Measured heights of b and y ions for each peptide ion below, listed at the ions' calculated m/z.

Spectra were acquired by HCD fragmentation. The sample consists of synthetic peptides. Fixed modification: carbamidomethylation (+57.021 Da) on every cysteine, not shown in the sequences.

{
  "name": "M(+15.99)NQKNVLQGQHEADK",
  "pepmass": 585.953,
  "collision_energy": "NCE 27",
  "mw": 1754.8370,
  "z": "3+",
  "m_z": [147.113,262.086,262.140,300.143,316.645,333.177,366.179,390.144,392.683,422.721,456.712,462.219,486.750,513.254,515.261,518.239,562.788,579.290,599.278,619.810,632.282,647.820,683.857,712.341,727.337,731.350,747.887,784.358,804.908,805.373,844.435,912.417,972.493,1025.501,1157.573],
  "y": [25,12,9,5,7,13,44,10,22,24,24,14,28,27,6,8,8,5,33,18,31,14,26,19,8,85,31,100,14,74,30,71,7,13,3],
  "label": ["y1","b2","y2","y5²⁺","b5²⁺","y3","b6²⁺","b3","y7²⁺","b7²⁺","y8²⁺","y4","b8²⁺","y9²⁺","b9²⁺","b4","y10²⁺","b10²⁺","y5","y11²⁺","b5","b11²⁺","y12²⁺","b12²⁺","y6","b6","y13²⁺","y7","y14²⁺","b14²⁺","b7","y8","b8","y9","b10"]
}

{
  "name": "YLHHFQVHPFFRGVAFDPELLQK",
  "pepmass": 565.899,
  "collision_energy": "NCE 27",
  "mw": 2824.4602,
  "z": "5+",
  "m_z": [147.113,251.173,275.171,276.138,276.140,277.155,354.847,364.221,388.255,413.703,414.214,421.735,463.238,501.340,531.767,551.273,588.654,612.986,630.382,634.340,662.009,667.363,698.341,700.352,727.435,732.702,759.072,760.417,775.717,804.759,805.412,813.411,826.399,833.951,842.462,882.478,883.457,918.976,925.468,1050.024,1062.527,1163.071],
  "y": [7,2,7,1,1,4,1,35,19,1,7,3,1,36,17,2,15,13,10,2,16,3,1,100,22,10,2,4,24,4,5,3,2,2,2,5,3,2,7,6,2,3],
  "label": ["y1","y4²⁺","y2","b6³⁺","b4²⁺","b2","b8³⁺","y6²⁺","y3","b6²⁺","b3","y7²⁺","b7²⁺","y4","b8²⁺","b4","y15³⁺","b15³⁺","y5","y16³⁺","b16³⁺","y17³⁺","b5","b17³⁺","y6","b18³⁺","y19³⁺","y13²⁺","b19³⁺","y20³⁺","b12²⁺","b20³⁺","b6","y14²⁺","y7","y15²⁺","b14²⁺","b15²⁺","b7","b17²⁺","b8","b19²⁺"]
}

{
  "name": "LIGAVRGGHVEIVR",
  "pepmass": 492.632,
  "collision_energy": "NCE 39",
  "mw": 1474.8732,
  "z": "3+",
  "m_z": [175.119,227.175,274.187,284.197,387.271,433.746,511.796,516.314,545.312,561.331,596.849,615.382,625.360,681.902,724.446,809.463,866.484],
  "y": [54,4,3,2,9,2,2,9,1,4,4,7,100,30,1,3,11],
  "label": ["y1","b2","y2","b3","y3","y8²⁺","y9²⁺","y4","b11²⁺","y10²⁺","y11²⁺","y5","y12²⁺","y13²⁺","b8","y7","y8"]
}